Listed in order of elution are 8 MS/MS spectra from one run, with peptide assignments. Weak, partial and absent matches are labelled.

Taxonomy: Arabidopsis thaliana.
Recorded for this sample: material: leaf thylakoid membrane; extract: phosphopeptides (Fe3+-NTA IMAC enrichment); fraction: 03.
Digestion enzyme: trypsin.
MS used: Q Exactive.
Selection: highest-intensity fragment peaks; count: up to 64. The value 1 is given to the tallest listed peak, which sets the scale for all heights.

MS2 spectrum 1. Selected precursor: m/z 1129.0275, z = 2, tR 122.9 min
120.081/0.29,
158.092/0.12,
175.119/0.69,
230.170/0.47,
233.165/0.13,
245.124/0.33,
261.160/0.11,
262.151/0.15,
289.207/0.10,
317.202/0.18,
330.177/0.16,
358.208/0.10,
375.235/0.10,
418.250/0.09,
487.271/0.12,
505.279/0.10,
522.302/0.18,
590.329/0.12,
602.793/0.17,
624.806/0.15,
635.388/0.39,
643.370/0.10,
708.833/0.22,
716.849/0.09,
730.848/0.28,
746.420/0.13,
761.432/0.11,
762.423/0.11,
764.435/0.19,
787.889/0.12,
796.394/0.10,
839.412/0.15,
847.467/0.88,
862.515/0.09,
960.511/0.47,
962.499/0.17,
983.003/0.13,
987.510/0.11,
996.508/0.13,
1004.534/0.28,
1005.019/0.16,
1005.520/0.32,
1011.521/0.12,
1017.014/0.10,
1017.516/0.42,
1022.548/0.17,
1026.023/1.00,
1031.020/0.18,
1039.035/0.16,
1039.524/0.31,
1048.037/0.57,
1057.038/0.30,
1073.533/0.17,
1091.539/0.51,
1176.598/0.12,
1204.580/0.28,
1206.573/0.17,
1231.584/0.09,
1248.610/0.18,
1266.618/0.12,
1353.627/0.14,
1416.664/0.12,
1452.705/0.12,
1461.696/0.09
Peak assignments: 175.119 [y1]; 262.151 [y2]; 375.235 [y3]; 522.302 [y4]; 635.388 [y5]; 764.435 [y6]; 317.202 [b1]; 418.250 [b2]; 158.092 [y1-NH3]; 245.124 [y2-NH3]; 358.208 [y3-NH3]; 505.279 [y4-NH3]; 746.420 [y6-H2O]; 847.467 [y7-CH4SO]; 962.499 [y8-CH4SO]; 1091.539 [y9-CH4SO]; 1353.627 [y11-CH4SO]; 1452.705 [y12-CH4SO]; 487.271 [b3-H3PO4]; 643.370 [b4-H3PO4]; 1004.534 [b7-H3PO4]; 1248.610 [b9-H3PO4]; 624.806 [b9-H3PO4 2+]; 289.207 [a1]; 120.081 [imm(F)]; 230.170 [tag ion]
Sequences that fit:
  [+229.1629]-STS[+79.9663]RVFDEDM[+15.9949]EIFISR (0.95)
Chemical formula: C91[13C]4H151N23[15N]O35PS
Explained intensity: 45%
Bonds covered: 8 of 15
Measured neutral mass: 2256.040 Da

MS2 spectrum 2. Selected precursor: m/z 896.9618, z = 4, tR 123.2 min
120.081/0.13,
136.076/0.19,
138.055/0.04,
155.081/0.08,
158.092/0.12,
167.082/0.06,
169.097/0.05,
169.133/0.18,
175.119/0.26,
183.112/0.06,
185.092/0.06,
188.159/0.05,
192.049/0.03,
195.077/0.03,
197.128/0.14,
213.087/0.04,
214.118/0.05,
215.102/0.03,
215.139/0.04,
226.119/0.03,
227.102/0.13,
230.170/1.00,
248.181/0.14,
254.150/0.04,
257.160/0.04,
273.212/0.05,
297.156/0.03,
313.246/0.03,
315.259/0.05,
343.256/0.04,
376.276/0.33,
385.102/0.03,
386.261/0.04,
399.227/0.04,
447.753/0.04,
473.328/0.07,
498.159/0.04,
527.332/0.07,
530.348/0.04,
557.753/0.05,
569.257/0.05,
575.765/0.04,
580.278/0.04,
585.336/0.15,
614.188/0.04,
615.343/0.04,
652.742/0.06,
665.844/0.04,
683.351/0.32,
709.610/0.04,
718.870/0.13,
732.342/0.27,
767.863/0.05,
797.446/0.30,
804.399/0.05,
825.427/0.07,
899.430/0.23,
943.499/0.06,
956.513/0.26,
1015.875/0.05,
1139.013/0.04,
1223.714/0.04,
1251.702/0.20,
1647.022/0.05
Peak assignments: 175.119 [y1]; 527.332 [y5]; 956.513 [y10]; 1251.702 [y13]; 615.343 [b3]; 732.342 [b11 2+]; 767.863 [b12 2+]; 158.092 [y1-NH3]; 257.160 [y2-NH3]; 797.446 [b5-H3PO4]; 399.227 [b5-H3PO4 2+]; 447.753 [b6-H3PO4 2+]; 580.278 [b8-NH3 2+]; 683.351 [b11-H3PO4 2+]; 718.870 [b12-H3PO4 2+]; 825.427 [b14-H3PO4 2+]; 226.119 [int. APG]; 254.150 [int. PGV]; 569.257 [int. PPSTAD]; 230.170 [tag ion]
Sequences that fit:
  [+229.1629]-NRDLS[+79.9663]PPSTADAVNVTATDVPVVPSSSAPGVVR (0.90)
Chemical formula: C147[13C]4H252N42[15N]O55P
Explained intensity: 51%
Bonds covered: 7 of 32
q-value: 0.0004
Measured neutral mass: 3583.818 Da

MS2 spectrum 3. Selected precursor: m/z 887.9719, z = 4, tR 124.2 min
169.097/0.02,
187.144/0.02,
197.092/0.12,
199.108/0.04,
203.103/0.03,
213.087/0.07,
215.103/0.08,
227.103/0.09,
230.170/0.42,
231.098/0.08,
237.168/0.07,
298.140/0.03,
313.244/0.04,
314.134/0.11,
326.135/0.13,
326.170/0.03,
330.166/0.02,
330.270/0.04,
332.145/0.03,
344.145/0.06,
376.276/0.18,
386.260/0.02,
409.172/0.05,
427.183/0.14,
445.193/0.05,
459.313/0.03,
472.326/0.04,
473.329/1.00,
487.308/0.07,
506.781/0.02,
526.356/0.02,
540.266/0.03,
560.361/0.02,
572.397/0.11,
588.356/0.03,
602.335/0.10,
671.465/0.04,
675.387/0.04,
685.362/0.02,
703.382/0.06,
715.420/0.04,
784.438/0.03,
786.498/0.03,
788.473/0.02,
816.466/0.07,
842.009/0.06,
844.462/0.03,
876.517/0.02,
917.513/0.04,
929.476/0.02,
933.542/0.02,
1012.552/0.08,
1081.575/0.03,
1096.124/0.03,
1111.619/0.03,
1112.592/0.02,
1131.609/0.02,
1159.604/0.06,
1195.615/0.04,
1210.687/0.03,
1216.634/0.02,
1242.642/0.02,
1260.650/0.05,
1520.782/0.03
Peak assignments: 376.276 [y1]; 473.329 [y2]; 237.168 [y2 2+]; 572.397 [y3]; 671.465 [y4]; 786.498 [y5]; 842.009 [y11 2+]; 215.103 [b2]; 344.145 [b3]; 445.193 [b4]; 1159.604 [b8]; 1260.650 [b9]; 876.517 [y12-H3PO4 2+]; 933.542 [y13-H3PO4 2+]; 1096.124 [y16-H3PO4 2+]; 197.092 [b2-H2O]; 326.135 [b3-H2O]; 427.183 [b4-H2O]; 540.266 [b5-H2O]; 1242.642 [b9-H2O]; 1131.609 [a8]; 169.097 [int. PA]; 199.108 [int. TP]; 203.103 [int. TE-CO]; 213.087 [int. TE-H2O]; 227.103 [int. PE]; 231.098 [int. TE]; 314.134 [int. TET-H2O]; 326.170 [int. PEV]; 330.166 [int. TLD]; 332.145 [int. TET]; 459.313 [int. K[+229.1629]T]; 487.308 [int. EK[+229.1629]]; 526.356 [int. PAK[+229.1629]]; 588.356 [int. EK[+229.1629]T]; 602.335 [int. DEK[+229.1629]]; 703.382 [int. DEK[+229.1629]T]; 715.420 [int. LDEK[+229.1629]]; 784.438 [int. PAK[+229.1629]EE]; 230.170 [tag ion]
Sequences that fit:
  [+42.0106]-ATETLDEK[+229.1629]TPEVNS[+79.9663]PAK[+229.1629]EEIDVVPK[+229.1629] (0.99)
Chemical formula: C144[13C]12H258N32[15N]3O55P
Explained intensity: 82%
Bonds covered: 11 of 24
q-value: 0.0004
Measured neutral mass: 3547.858 Da

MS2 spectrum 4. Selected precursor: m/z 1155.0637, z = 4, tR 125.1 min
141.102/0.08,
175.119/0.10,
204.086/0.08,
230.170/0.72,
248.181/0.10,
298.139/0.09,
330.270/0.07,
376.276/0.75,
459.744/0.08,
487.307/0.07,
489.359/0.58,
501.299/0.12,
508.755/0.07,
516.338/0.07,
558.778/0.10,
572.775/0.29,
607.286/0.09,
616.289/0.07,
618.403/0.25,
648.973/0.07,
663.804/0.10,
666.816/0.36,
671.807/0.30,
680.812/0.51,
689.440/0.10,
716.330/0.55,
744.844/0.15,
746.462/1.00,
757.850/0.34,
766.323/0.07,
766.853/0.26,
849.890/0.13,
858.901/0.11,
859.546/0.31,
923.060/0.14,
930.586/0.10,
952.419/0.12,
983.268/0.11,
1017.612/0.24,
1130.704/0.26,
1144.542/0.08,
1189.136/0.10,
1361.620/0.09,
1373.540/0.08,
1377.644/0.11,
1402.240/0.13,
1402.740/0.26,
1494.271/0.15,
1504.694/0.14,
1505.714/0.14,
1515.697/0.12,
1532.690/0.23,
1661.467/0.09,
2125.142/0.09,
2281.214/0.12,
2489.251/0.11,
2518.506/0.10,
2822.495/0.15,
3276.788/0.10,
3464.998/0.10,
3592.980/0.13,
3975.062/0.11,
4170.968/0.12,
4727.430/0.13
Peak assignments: 376.276 [y1]; 489.359 [y2]; 618.403 [y3]; 689.440 [y4]; 746.462 [y5]; 859.546 [y6]; 930.586 [y7]; 1017.612 [y8]; 1130.704 [y9]; 923.060 [y13 2+]; 1189.136 [y19 2+]; 1402.240 [y23 2+]; 1494.271 [y25 2+]; 501.299 [b2]; 1144.542 [b9-H3PO4]; 572.775 [b9-H3PO4 2+]; 616.289 [b10-H3PO4 2+]; 680.812 [b11-H3PO4 2+]; 716.330 [b12-H3PO4 2+]; 1532.690 [b13-H3PO4]; 766.853 [b13-H3PO4 2+]; 858.901 [b15-H3PO4 2+]; 298.139 [int. PAE]; 487.307 [int. K[+229.1629]E]; 230.170 [tag ion]; 1402.740 [y23 2+ isotope]
Sequences that fit:
  [+229.1629]-RDTAGSES[+79.9663]ESEATPSPAEESGSGEDK[+229.1629]EVEISAIGAEIK[+229.1629] (0.50)
  [+229.1629]-RDTAGS[+79.9663]ESESEATPSPAEESGSGEDK[+229.1629]EVEISAIGAEIK[+229.1629] (0.30)
  [+229.1629]-RDT[+79.9663]AGSESESEATPSPAEESGSGEDK[+229.1629]EVEISAIGAEIK[+229.1629] (0.05)
The doubt is over which residue is modified.
Protein match: Preprotein translocase subunit SECE1 (SECE1, O23342)
Measured neutral mass: 4616.226 Da

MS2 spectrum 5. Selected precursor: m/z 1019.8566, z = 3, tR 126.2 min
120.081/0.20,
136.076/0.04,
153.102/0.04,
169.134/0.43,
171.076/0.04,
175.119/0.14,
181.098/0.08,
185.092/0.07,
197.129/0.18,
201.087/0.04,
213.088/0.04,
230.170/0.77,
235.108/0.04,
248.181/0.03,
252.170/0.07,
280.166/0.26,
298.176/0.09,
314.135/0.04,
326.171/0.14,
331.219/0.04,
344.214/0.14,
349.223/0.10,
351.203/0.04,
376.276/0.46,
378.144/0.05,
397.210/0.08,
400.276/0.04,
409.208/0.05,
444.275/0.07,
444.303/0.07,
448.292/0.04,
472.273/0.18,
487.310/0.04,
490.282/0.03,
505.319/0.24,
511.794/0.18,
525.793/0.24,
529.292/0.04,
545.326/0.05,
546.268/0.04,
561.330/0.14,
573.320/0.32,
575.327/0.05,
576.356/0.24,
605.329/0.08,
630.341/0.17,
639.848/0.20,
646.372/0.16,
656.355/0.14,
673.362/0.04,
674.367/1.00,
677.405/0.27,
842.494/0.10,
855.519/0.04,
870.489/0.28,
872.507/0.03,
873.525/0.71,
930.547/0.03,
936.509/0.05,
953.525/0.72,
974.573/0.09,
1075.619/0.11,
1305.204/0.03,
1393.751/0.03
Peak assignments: 376.276 [y1]; 505.319 [y2]; 576.356 [y3]; 677.405 [y4]; 873.525 [y6]; 974.573 [y7]; 1075.619 [y8]; 344.214 [b1]; 472.273 [b2]; 573.320 [b3]; 674.367 [b4]; 870.489 [b6]; 487.310 [y2-H2O]; 280.166 [y3-NH3 2+]; 855.519 [y6-H2O]; 656.355 [b4-H2O]; 953.525 [b7-H3PO4]; 444.275 [a2]; 545.326 [a3]; 646.372 [a4]; 842.494 [a6]; 169.134 [int. PV-CO]; 197.129 [int. PV]; 201.087 [int. EA]; 235.108 [int. FS]; 298.176 [int. TPV]; 326.171 [int. PVE]; 378.144 [int. PVT[+79.9663]]; 397.210 [int. PVEA]; 120.081 [imm(F)]; 230.170 [tag ion]
Sequences that fit:
  [+229.1629]-NQTTPVT[+79.9663]PVEAAFSTETTPVTAEK[+229.1629] (0.99)
Chemical formula: C125[13C]8H216N29[15N]2O48P
Explained intensity: 77%
Bonds covered: 12 of 23
Measured neutral mass: 3056.548 Da

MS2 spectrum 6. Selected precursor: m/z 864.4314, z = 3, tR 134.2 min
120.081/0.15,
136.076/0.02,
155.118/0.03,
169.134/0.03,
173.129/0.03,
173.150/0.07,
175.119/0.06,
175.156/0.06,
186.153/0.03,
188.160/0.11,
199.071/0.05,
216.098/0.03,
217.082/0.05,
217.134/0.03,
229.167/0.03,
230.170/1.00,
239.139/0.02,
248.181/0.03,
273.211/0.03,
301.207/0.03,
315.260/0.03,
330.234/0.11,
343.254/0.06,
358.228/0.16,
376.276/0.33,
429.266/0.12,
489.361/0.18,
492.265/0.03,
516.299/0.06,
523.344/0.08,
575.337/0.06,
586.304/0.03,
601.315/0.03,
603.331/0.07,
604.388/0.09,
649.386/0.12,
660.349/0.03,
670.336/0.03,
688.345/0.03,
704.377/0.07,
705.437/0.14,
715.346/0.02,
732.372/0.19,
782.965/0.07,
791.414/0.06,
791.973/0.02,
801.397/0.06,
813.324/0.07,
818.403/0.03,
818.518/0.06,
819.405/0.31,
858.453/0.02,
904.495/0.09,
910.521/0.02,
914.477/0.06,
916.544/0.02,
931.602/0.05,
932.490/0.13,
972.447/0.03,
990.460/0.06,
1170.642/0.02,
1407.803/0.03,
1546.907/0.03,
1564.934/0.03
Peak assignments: 376.276 [y1]; 489.361 [y2]; 604.388 [y3]; 705.437 [y4]; 818.518 [y5]; 931.602 [y6]; 301.207 [b1]; 813.324 [b5]; 586.304 [b4-H3PO4]; 715.346 [b5-H3PO4]; 990.460 [b8-H3PO4]; 273.211 [a1]; 230.170 [tag ion]
Sequences that fit:
  [+229.1629]-ASS[+79.9663]EETSSIDTNELITDLK[+229.1629] (0.55)
  [+229.1629]-AS[+79.9663]SEETSSIDTNELITDLK[+229.1629] (0.40)
The doubt is over which residue is modified.
Measured neutral mass: 2590.272 Da

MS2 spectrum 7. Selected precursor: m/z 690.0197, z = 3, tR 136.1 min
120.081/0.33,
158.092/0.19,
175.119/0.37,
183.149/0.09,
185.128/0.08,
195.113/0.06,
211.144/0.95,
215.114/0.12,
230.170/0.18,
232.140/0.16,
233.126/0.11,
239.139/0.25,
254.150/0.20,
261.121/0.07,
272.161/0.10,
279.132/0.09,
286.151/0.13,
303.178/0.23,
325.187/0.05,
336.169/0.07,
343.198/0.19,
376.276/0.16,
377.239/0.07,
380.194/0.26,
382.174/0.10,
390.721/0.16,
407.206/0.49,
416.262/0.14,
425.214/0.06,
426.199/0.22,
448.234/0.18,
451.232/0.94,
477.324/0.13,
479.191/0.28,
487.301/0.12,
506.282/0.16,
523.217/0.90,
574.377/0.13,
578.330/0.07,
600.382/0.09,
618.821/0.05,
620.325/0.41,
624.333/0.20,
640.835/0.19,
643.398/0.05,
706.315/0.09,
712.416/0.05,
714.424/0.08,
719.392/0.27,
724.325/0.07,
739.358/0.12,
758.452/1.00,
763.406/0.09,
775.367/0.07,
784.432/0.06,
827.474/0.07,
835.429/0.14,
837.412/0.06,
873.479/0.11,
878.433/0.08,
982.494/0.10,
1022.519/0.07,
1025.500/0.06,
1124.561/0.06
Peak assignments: 376.276 [y1]; 477.324 [y2]; 574.377 [y3]; 377.239 [b1]; 506.282 [b2]; 620.325 [b3]; 719.392 [b4]; 643.398 [y4-H3PO4]; 1022.519 [b7-H2O]; 120.081 [imm(F)]; 230.170 [tag ion]
Sequences that fit:
  [+229.1629]-FENVFSSISSS[+79.9663]PTK[+229.1629] (0.45)
  [+229.1629]-FENVFSSIS[+79.9663]SSPTK[+229.1629] (0.15)
  [+229.1629]-FENVFSSISS[+79.9663]SPTK[+229.1629] (0.10)
  [+229.1629]-FENVFS[+79.9663]SISSSPTK[+229.1629] (0.10)
The doubt is over which residue is modified.
Measured neutral mass: 2067.037 Da

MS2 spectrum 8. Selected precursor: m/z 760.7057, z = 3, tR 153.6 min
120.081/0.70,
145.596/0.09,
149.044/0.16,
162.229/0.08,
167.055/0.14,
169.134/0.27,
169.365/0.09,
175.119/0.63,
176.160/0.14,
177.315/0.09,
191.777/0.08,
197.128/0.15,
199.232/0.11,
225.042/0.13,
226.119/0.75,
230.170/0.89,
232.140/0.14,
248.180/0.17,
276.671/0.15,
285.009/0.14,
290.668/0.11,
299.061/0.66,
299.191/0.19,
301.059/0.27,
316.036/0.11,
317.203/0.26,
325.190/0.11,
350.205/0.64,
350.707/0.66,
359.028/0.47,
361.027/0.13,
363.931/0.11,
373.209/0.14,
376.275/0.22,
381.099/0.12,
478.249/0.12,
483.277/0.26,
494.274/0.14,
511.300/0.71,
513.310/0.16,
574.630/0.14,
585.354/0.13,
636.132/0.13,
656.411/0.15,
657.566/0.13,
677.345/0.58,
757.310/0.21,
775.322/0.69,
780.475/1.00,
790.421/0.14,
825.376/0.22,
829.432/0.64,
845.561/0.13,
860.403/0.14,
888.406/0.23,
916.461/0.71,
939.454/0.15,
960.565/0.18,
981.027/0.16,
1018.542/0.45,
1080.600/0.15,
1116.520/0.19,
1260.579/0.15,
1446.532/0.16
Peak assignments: 175.119 [y1]; 232.140 [y2]; 478.249 [y4]; 317.203 [b1]; 775.322 [b4]; 888.406 [b5]; 1116.520 [b7]; 511.300 [y5-CH4SO]; 829.432 [y8-CH4SO]; 916.461 [y9-CH4SO]; 677.345 [b4-H3PO4]; 757.310 [b4-H2O]; 1018.542 [b7-H3PO4]; 120.081 [imm(F)]; 230.170 [tag ion]
Sequences that fit:
  [+229.1629]-SYT[+79.9663]NLLDLASGNFPVM[+15.9949]GR (0.75)
  [+229.1629]-S[+79.9663]YTNLLDLASGNFPVM[+15.9949]GR (0.15)
The doubt is over which residue is modified.
Protein match: Probable alpha,alpha-trehalose-phosphate synthase [UDP-forming] 7 (TPS7, Q9LMI0)
Measured neutral mass: 2279.095 Da